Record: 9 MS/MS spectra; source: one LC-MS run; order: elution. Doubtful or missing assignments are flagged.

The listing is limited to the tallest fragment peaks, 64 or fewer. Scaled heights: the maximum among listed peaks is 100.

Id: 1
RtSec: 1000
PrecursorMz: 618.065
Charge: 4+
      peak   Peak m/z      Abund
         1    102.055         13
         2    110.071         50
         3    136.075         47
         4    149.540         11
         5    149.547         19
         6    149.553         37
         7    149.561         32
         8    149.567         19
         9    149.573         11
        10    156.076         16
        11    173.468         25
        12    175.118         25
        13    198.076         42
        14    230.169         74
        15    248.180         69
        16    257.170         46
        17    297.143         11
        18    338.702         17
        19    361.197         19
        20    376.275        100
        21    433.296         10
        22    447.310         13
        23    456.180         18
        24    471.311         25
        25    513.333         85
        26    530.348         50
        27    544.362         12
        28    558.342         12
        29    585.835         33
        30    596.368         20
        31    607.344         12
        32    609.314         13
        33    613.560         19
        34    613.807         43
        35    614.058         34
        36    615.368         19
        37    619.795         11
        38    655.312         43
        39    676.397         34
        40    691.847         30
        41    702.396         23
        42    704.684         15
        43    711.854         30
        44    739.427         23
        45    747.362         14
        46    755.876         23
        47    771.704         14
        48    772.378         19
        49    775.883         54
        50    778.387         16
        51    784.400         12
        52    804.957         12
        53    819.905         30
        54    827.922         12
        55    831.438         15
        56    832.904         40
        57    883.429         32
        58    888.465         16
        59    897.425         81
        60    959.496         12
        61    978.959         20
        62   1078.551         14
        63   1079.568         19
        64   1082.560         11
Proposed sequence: [TMT6plex]-AIGSGSEGAQAELQNEYHK[TMT6plex] + a sodium ion in place of a proton (+21.982 Da) (site open) - 90%
Identified fragments: 102.055 is Imm-E, 110.071 is Imm-H, 136.075 is Imm-Y, 230.169 is whole tag, 257.170 is y2++, 338.702 is y3++, 376.275 is y1+, 471.311 is b3+, 513.333 is y2+, 530.348 is a4+, 558.342 is b4+, 613.560 is parent-H2O++++, 613.807 is parent-NH3++++, 614.058 is parent-NH3++++ isotope, 615.368 is b5+, 676.397 is y3+, 691.847 is y9++, 702.396 is b6+, 747.362 is y10-NH3++, 755.876 is y10++, 819.905 is y12++, 831.438 is b7+, 888.465 is b8+, 959.496 is b9+

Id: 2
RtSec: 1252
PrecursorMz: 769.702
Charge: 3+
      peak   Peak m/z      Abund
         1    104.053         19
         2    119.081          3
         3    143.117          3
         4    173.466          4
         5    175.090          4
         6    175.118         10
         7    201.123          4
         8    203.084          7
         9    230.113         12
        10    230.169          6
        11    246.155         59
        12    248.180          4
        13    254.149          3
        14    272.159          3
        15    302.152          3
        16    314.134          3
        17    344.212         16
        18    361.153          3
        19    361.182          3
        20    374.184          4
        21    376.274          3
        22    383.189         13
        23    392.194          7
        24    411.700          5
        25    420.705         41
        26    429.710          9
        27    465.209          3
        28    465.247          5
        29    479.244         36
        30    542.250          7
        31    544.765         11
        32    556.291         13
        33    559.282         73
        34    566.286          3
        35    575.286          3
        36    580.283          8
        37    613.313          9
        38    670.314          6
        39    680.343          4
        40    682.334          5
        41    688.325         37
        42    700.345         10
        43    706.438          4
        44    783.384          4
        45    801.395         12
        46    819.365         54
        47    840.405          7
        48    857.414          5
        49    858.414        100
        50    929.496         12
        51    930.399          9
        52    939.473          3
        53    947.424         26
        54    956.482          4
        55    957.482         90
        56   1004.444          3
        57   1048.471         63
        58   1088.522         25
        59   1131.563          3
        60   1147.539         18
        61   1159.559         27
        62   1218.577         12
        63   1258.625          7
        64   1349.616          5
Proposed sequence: [TMT6plex]-NPDGSTGVMAVTQMEPTDAR selected as M+1 - 99%
Monoisotopic mass: 2305.0881 Da
Identified fragments: 104.053 is Imm-M, 175.090 is int MA-CO, 175.118 is y1+, 201.123 is int VT, 203.084 is int MA, 230.113 is int TQ, 230.169 is whole tag, 246.155 is y2+, 254.149 is int AVT-H2O, 272.159 is int AVT, 302.152 is int VMA, 314.134 is int PTD, 344.212 is b1+, 361.153 is int TQM, 361.182 is y3+, 465.209 is y8-H2O++, 542.250 is y5-NH3+, 556.291 is b3+, 559.282 is y5+, 613.313 is b4+, 670.314 is y6-H2O+, 682.334 is b5-H2O+, 688.325 is y6+, 700.345 is b5+, 783.384 is b6-H2O+, 801.395 is b6+, 819.365 is y7+, 840.405 is b7-H2O+, 858.414 is b7+, 930.399 is y8-NH3+, 939.473 is b8-H2O+, 947.424 is y8+, 957.482 is b8+, 1048.471 is y9+, 1088.522 is b9+, 1131.563 is a10+, 1147.539 is y10+, 1159.559 is b10+, 1218.577 is y11+, 1258.625 is b11+, 1349.616 is y12+

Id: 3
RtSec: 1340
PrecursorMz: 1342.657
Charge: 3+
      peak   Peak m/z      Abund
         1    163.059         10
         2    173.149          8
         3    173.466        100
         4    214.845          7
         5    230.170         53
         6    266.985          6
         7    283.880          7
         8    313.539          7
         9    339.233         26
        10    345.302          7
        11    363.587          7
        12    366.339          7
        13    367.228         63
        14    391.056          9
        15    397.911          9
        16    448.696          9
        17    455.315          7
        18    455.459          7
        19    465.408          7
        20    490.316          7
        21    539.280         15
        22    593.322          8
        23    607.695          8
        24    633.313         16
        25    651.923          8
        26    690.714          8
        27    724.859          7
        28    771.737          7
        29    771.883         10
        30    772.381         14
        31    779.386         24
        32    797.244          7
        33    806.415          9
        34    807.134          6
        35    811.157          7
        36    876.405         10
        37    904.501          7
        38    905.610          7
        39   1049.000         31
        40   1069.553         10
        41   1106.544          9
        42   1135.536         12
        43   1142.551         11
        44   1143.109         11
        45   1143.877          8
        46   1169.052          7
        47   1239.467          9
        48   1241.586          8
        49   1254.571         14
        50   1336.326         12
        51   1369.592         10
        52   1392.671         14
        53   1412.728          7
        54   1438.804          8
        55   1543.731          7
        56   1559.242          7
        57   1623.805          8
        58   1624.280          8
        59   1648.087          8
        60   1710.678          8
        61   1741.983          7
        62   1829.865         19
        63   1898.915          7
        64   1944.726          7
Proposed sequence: [TMT6plex]-HPEADSLYVSTINVGDK[TMT6plex]PGTDDTVEYEGQIC[Carbamidomethyl]R selected as M+2 - 85% or other - 15%
Monoisotopic mass: 4022.9573 Da
Identified fragments: 230.170 is whole tag, 339.233 is a1+, 367.228 is b1+, 593.322 is b3+, 633.313 is y5+, 779.386 is b5+, 1049.000 is y16++, 1142.551 is b8+, 1143.109 is b17++, 1241.586 is y20++, 1254.571 is y10+, 1336.326 is parent-NH3+++, 1369.592 is y11+

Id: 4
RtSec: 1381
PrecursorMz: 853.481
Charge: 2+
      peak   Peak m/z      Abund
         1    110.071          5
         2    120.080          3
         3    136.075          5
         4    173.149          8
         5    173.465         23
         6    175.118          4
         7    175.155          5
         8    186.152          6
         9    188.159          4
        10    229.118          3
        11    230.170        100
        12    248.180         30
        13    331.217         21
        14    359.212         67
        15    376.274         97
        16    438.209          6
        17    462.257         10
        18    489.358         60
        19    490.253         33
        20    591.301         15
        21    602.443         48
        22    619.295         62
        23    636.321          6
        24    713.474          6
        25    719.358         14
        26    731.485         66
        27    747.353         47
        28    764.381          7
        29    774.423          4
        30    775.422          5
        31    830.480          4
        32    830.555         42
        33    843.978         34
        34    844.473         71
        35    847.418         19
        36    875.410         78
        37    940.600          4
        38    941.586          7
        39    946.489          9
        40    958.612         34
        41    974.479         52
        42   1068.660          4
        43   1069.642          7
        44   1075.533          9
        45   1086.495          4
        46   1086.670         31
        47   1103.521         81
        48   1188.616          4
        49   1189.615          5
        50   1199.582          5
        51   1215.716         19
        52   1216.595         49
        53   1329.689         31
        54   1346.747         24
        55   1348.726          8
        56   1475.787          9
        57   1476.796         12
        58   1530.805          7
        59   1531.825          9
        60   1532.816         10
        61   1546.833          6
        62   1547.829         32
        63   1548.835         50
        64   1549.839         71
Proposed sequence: [TMT6plex]-EMEQQVEILK[TMT6plex] selected as M+1 - 99%
Monoisotopic mass: 1703.9534 Da
Identified fragments: 229.118 is int VE, 230.170 is whole tag, 331.217 is a1+, 359.212 is b1+, 376.274 is y1+, 462.257 is a2+, 489.358 is y2+, 490.253 is b2+, 591.301 is a3+, 602.443 is y3+, 619.295 is b3+, 713.474 is y4-H2O+, 719.358 is a4+, 731.485 is y4+, 747.353 is b4+, 830.555 is y5+, 843.978 is parent-H2O++, 844.473 is parent-NH3++, 847.418 is a5+, 875.410 is b5+, 940.600 is y6-H2O+, 941.586 is y6-NH3+, 946.489 is a6+, 958.612 is y6+, 974.479 is b6+, 1068.660 is y7-H2O+, 1069.642 is y7-NH3+, 1075.533 is a7+, 1086.495 is b7-NH3+, 1086.670 is y7+, 1103.521 is b7+, 1188.616 is a8+, 1189.615 is a8+ isotope, 1199.582 is b8-NH3+, 1215.716 is y8+, 1216.595 is b8+, 1329.689 is b9+, 1346.747 is y9+

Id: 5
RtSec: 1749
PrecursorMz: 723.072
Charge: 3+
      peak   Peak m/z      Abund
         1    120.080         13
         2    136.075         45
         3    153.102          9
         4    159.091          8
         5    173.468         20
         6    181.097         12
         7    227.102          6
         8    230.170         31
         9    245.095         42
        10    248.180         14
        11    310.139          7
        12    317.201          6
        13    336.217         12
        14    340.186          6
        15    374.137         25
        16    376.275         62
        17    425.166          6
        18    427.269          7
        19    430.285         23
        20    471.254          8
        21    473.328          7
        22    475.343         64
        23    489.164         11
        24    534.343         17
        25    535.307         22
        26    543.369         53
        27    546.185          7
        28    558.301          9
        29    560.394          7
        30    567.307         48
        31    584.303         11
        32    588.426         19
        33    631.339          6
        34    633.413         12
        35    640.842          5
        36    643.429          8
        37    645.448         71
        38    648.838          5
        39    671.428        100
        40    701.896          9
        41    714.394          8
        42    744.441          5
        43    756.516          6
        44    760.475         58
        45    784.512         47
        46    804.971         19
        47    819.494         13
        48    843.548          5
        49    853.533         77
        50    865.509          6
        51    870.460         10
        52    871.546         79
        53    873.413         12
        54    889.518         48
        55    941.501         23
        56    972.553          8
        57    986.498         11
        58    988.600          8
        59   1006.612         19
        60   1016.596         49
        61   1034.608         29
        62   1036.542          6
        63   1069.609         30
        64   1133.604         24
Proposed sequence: [TMT6plex]-SLLQISYPM[Oxidation]EN[Deamidated]GIVK[TMT6plex] - 99%
Monoisotopic mass: 2166.2012 Da
Identified fragments: 136.075 is Imm-Y, 230.170 is whole tag, 245.095 is int PM[Oxidation], 317.201 is b1+, 374.137 is int PM[Oxidation]E, 376.275 is y1+, 430.285 is b2+, 475.343 is y2+, 489.164 is int PM[Oxidation]EN[Deamidated], 535.307 is y8-CH4SO++, 543.369 is b3+, 546.185 is int PM[Oxidation]EN[Deamidated]G, 558.301 is y8-H2O++, 567.307 is y8++, 588.426 is y3+, 643.429 is a4+, 645.448 is y4+, 648.838 is y9++, 671.428 is b4+, 756.516 is a5+, 760.475 is y5+, 784.512 is b5+, 843.548 is a6+, 853.533 is b6-H2O+, 871.546 is b6+, 889.518 is y6+, 972.553 is y7-CH4SO+, 1006.612 is a7+, 1016.596 is b7-H2O+, 1034.608 is b7+, 1069.609 is y8-CH4SO+, 1133.604 is y8+

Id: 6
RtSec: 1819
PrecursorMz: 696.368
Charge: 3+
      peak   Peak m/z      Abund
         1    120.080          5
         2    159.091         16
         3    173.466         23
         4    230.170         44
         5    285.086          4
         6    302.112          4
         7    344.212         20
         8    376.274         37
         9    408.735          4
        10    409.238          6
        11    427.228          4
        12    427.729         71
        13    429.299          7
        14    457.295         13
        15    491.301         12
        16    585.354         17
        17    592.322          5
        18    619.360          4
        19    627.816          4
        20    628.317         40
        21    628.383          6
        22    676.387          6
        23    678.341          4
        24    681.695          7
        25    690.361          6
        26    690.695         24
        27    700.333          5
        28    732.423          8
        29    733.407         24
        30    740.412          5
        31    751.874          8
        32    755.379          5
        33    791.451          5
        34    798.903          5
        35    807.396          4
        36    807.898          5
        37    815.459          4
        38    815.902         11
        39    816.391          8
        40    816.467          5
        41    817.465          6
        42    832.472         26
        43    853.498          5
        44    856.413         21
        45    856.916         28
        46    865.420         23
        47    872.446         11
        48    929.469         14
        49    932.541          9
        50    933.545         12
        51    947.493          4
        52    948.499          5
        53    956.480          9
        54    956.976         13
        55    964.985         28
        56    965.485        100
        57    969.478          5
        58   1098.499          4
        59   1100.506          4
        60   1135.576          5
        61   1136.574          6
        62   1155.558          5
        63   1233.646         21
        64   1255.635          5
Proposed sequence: [TMT6plex]-NIQFTVWDVGGQDK[TMT6plex] + a sodium ion in place of a proton (+21.982 Da) (site open) - 90%
Identified fragments: 120.080 is Imm-F, 159.091 is Imm-W, 230.170 is whole tag, 344.212 is b1+, 376.274 is y1+, 429.299 is a2+, 457.295 is b2+, 491.301 is y2+, 585.354 is b3+, 619.360 is y3+, 627.816 is y9++, 676.387 is y4+, 678.341 is y10++, 690.361 is parent-H2O+++, 690.695 is parent-NH3+++, 732.423 is b4+, 733.407 is y5+, 751.874 is y11++, 807.396 is y12-NH3++, 807.898 is y12-NH3++ isotope, 815.459 is b5-H2O+, 815.902 is y12++, 832.472 is y6+, 872.446 is y13++, 932.541 is b6+, 969.478 is y7+, 1155.558 is y8+, 1255.635 is b8+

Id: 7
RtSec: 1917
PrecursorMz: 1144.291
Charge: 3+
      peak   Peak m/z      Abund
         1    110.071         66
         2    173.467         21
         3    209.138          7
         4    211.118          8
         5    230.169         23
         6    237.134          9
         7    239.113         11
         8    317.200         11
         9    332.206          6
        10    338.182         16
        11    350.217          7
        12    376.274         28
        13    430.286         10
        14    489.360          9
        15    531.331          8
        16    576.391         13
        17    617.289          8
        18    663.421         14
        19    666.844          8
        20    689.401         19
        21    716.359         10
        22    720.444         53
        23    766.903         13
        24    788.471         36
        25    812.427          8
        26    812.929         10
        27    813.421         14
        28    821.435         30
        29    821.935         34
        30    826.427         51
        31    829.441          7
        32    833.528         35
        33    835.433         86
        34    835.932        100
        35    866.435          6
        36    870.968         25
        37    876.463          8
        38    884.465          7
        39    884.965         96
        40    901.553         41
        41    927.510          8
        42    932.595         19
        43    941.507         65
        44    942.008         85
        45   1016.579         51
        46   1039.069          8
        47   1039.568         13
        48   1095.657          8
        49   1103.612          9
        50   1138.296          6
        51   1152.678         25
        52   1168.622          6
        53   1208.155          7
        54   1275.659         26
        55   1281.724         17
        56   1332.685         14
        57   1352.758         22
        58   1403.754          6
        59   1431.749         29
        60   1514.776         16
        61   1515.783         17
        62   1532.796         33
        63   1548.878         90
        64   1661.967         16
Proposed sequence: [TMT6plex]-SLTGTVIDSGDGVTHVIPVAEGYVIGSSIK[TMT6plex] selected as M+1 - 90%
Monoisotopic mass: 3428.8808 Da
Identified fragments: 110.071 is Imm-H, 209.138 is int HV-CO, 211.118 is int TH-CO, 230.169 is whole tag, 237.134 is int HV, 239.113 is int TH, 317.200 is b1+, 338.182 is int VTH, 350.217 is int HVI, 376.274 is y1+, 430.286 is b2+, 489.360 is y2+, 531.331 is b3+, 576.391 is y3+, 617.289 is int PVAEGY, 663.421 is y4+, 689.401 is b5+, 720.444 is y5+, 788.471 is b6+, 826.427 is b15-H2O++, 833.528 is y6+, 835.433 is b15++, 835.932 is b15++ isotope, 884.965 is b16++, 901.553 is b7+, 932.595 is y7+, 941.507 is b17++, 942.008 is b17++ isotope, 1016.579 is b8+, 1039.568 is b19++, 1095.657 is y8+, 1103.612 is b9+, 1138.296 is parent-NH3+++, 1152.678 is y9+, 1275.659 is b11+, 1281.724 is y10+, 1332.685 is b12+, 1352.758 is y11+, 1403.754 is a13+, 1431.749 is b13+, 1514.776 is b14-H2O+, 1515.783 is b14-H2O+ isotope, 1532.796 is b14+, 1548.878 is y13+, 1661.967 is y14+

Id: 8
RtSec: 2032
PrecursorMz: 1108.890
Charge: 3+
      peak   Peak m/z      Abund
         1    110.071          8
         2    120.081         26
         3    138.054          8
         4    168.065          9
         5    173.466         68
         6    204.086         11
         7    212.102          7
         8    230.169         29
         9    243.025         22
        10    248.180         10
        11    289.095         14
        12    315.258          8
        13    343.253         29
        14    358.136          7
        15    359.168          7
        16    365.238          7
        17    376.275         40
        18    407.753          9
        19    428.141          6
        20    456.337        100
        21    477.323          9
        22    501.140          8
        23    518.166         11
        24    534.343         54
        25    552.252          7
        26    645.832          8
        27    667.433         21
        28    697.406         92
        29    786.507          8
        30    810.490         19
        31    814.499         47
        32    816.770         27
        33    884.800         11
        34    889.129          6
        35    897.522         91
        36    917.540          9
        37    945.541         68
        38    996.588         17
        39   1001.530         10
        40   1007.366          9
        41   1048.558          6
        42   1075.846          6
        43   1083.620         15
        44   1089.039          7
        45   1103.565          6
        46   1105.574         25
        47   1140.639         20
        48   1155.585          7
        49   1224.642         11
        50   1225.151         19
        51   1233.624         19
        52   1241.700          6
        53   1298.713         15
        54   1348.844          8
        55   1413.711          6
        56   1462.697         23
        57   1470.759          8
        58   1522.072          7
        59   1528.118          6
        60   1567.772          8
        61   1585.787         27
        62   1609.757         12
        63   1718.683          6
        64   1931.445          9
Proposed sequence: [TMT6plex]-IIPNFM[Oxidation]C[Carbamidomethyl]QGGDFINGDGTGSVSIYGTK[TMT6plex] selected as M+2 - 60% or [TMT6plex]-IIPNFM[Oxidation]C[Carbamidomethyl]QGGDFIN[Deamidated]GDGTGSVSIYGTK[TMT6plex] selected as M+1 - 40%
Either deamidation, or the instrument picked a heavier isotope.
Identified fragments (top candidate): 120.081 is Imm-F, 212.102 is int PN, 230.169 is whole tag, 289.095 is int C[Carbamidomethyl]Q, 315.258 is a1+, 343.253 is b1+, 358.136 is int QGGD, 359.168 is int PNF, 376.275 is y1+, 456.337 is b2+, 477.323 is y2+, 534.343 is y3+, 667.433 is b4+, 697.406 is y4+, 786.507 is a5+, 810.490 is y5+, 814.499 is b5+, 897.522 is y6+, 996.588 is y7+, 1083.620 is y8+, 1103.565 is b7-H2O+, 1140.639 is y9+, 1241.700 is y10+, 1298.713 is y11+, 1470.759 is y13+, 1567.772 is y14-NH3+

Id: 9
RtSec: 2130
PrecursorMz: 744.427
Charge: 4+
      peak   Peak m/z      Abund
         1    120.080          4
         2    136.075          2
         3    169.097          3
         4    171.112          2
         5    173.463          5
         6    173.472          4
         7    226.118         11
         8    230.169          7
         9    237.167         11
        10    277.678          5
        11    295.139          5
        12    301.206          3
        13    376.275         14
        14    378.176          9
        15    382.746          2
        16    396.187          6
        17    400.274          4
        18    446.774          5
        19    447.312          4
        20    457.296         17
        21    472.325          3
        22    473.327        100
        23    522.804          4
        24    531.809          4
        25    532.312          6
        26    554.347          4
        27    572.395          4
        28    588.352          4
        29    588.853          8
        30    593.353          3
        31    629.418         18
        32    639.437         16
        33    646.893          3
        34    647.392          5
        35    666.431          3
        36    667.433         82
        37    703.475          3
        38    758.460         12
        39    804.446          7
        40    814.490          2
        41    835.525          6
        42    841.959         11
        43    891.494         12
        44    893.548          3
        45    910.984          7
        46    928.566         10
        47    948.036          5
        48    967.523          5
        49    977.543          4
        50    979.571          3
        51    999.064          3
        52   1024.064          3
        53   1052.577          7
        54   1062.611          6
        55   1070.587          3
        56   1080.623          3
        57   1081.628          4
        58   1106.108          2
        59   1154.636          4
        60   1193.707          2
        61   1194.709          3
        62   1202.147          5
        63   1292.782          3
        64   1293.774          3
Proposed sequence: no peptide assigned

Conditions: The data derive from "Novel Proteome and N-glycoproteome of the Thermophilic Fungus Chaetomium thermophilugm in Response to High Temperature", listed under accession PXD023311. The sample derives from Thermochaetoides thermophila. Conditions of this sample: strain: CGMCC 3.17990; material: mycelium; medium: CCM medium; time: 3 days growth; temperature: 30, 50 and 55 °C mixed in one TMT set; fraction: 8. The proteins had been digested by trypsin. MS/MS on Q Exactive Plus, fragmentation by HCD.